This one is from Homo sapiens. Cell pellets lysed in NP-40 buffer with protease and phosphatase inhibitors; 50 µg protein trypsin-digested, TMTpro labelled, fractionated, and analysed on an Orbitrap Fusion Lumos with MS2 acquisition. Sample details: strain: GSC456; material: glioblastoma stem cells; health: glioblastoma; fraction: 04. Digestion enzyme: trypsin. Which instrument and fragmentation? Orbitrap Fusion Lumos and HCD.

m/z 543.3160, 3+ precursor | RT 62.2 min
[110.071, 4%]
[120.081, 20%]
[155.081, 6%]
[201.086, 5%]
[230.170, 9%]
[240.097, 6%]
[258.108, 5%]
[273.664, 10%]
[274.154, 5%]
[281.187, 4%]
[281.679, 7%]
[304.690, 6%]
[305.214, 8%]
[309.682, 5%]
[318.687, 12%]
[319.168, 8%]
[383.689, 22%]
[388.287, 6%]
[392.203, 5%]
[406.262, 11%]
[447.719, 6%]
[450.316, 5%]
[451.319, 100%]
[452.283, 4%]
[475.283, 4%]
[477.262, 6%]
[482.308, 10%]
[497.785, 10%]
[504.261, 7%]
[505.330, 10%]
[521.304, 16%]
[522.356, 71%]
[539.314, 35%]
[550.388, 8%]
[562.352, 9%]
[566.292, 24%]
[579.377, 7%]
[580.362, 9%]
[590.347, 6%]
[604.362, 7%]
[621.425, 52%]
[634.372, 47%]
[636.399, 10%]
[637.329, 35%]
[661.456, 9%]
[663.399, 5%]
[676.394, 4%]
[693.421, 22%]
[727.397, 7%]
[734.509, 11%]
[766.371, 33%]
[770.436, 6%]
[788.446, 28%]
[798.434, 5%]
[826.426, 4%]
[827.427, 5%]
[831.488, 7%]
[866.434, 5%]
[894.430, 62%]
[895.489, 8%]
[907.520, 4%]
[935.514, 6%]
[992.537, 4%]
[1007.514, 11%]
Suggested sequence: [TMTpro]-TC[Carbamidomethyl]AEQIVAK[TMTpro] 99%
Modifications: a TMTpro tag on the N-terminus, carbamidomethylation on C2 and a TMTpro tag on K9; Precursor mass error: +0.1 ppm; Matched intensity: 49%; Bond coverage: 8 of 8; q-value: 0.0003; Protein: Rho guanine nucleotide exchange factor 12 (ARHGEF12, Q9NZN5); Protein positions: 517-525; Order not shown by the fragments: none
Labelled peaks:
[110.071, 4%] n/a
[120.081, 20%] n/a
[155.081, 6%] n/a
[201.086, 5%] int AE
[230.170, 9%] n/a
[240.097, 6%] int EQ-H2O
[258.108, 5%] int EQ
[273.664, 10%] n/a
[274.154, 5%] n/a
[281.187, 4%] n/a
[281.679, 7%] n/a
[304.690, 6%] n/a
[305.214, 8%] tag ion
[309.682, 5%] n/a
[318.687, 12%] n/a
[319.168, 8%] n/a
[383.689, 22%] n/a
[388.287, 6%] n/a
[392.203, 5%] n/a
[406.262, 11%] b1
[447.719, 6%] n/a
[450.316, 5%] n/a
[451.319, 100%] y1
[452.283, 4%] n/a
[475.283, 4%] n/a
[477.262, 6%] n/a
[482.308, 10%] n/a
[497.785, 10%] n/a
[504.261, 7%] n/a
[505.330, 10%] y2-NH3
[521.304, 16%] n/a
[522.356, 71%] y2
[539.314, 35%] n/a
[550.388, 8%] n/a
[562.352, 9%] n/a
[566.292, 24%] b2
[579.377, 7%] n/a
[580.362, 9%] n/a
[590.347, 6%] n/a
[604.362, 7%] n/a
[621.425, 52%] y3
[634.372, 47%] n/a
[636.399, 10%] n/a
[637.329, 35%] b3
[661.456, 9%] n/a
[663.399, 5%] n/a
[676.394, 4%] n/a
[693.421, 22%] n/a
[727.397, 7%] n/a
[734.509, 11%] y4
[766.371, 33%] b4
[770.436, 6%] n/a
[788.446, 28%] n/a
[798.434, 5%] n/a
[826.426, 4%] n/a
[827.427, 5%] n/a
[831.488, 7%] n/a
[866.434, 5%] a5
[894.430, 62%] b5
[895.489, 8%] n/a
[907.520, 4%] n/a
[935.514, 6%] n/a
[992.537, 4%] n/a
[1007.514, 11%] b6
Likely interfering peptide: [TMTpro]-FSPPPAM[Oxidation]EK[TMTpro] (3+), giving 539.314 = b2; 580.362 = y2; 727.397 = y3; 798.434 = y4; 895.489 = y5; 992.537 = y6